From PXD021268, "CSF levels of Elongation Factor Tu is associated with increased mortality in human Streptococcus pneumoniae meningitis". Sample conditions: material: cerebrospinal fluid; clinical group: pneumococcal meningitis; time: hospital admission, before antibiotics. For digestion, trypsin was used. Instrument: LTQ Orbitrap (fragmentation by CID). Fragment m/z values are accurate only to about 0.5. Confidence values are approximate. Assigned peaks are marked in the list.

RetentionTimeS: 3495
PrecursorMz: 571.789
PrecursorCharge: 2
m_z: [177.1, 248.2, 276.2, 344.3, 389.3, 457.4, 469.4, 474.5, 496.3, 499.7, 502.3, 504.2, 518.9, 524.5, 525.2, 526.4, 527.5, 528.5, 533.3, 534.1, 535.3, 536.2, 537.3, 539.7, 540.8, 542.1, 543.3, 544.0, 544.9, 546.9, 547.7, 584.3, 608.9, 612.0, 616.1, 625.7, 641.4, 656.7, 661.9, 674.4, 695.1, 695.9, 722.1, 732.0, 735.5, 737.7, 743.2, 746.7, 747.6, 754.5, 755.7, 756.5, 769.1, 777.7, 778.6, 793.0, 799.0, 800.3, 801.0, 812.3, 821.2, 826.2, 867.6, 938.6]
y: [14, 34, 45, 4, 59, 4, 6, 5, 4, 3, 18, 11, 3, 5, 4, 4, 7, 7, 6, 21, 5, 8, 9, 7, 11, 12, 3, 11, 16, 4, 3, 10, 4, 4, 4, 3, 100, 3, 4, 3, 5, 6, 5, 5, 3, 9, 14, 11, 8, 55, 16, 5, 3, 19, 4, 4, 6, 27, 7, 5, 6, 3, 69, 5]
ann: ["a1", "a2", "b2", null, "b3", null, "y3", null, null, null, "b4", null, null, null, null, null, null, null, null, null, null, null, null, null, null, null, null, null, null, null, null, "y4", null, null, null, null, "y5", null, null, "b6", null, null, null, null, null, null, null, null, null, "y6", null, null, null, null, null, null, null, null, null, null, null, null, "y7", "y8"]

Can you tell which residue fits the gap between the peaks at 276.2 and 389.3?
Observed 113.1, residue mass 113.1, matched to leucine or isoleucine (L/I).

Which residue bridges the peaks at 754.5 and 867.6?
The observed gap, 113.1, agrees with the residue mass of leucine or isoleucine (L/I), 113.1.

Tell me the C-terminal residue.
R (arginine).

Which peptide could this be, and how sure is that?
[Carbamidomethyl]-FALLGDFFR (prob. 0.85)

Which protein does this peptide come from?
Cathelicidin antimicrobial peptide (CAMP, P49913), residues 132 to 140.

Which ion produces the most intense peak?
The peak at m/z 641.4 comes from y5, that is, the last 5 residues (GDFFR), charge 1+.

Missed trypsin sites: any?
Zero missed sites.

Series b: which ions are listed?
b2, b3, b4 and b6.